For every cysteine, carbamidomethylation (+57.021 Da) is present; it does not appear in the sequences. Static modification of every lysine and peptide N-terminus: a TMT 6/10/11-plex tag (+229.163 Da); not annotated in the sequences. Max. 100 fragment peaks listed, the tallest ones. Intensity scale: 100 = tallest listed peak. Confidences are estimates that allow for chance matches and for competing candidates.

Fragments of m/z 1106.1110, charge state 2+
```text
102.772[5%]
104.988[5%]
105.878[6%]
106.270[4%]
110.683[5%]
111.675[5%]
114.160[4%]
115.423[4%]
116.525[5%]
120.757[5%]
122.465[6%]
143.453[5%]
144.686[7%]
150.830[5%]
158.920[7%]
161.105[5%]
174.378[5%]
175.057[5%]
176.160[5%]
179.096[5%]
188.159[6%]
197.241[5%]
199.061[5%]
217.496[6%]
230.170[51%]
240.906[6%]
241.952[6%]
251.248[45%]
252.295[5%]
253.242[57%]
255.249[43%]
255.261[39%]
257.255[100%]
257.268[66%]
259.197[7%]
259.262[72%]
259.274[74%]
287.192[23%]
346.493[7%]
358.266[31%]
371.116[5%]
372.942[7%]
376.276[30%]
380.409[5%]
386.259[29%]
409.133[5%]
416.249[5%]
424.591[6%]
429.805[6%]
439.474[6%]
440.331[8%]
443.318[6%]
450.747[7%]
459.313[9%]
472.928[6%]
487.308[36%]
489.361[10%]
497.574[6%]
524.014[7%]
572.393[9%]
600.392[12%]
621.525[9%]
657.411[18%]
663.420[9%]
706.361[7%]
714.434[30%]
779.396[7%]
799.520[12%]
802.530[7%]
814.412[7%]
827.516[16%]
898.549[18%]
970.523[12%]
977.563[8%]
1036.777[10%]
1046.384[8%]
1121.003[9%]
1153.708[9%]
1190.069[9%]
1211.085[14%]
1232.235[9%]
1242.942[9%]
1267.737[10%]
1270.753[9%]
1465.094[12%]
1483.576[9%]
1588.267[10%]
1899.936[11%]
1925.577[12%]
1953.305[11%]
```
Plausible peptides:
#1 GVTLGGLALDDCFSSLK (prob. 99%)
Molecular formula: C92[13C]8H165N21[15N]2O30S
Theoretical neutral mass: 2210.2023 Da
Intensity explained: 28%
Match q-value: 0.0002
Protein: Receptor ligand binding region domain-containing protein (MGAL_10B066562, A0A8B6ECP3)
Position in protein: 509-525
Taxon: Mytilus galloprovincialis
Assignments:
230.170	cleaved tag
259.197	a1
287.192	b1
358.266	a2
376.276	y1
386.259	b2
459.313	a3
487.308	b3
489.361	y2
572.393	a4
600.392	b4
657.411	b5
663.420	y4
714.434	b6
799.520	a7
827.516	b7
898.549	b8
970.523	y6

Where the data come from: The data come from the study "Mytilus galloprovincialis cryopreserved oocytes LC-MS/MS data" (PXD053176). Taxonomy: Mytilus galloprovincialis. Recorded for this sample: material: oocytes; multiplexed conditions: seawater control, DMSO 1.5 M, ethylene glycol 1.5 M, each cryoprotectant with flash freezing or monitored slow freezing; fraction: 6. Proteins were proteolysed with trypsin. Note that the instrument was LTQ Orbitrap Elite.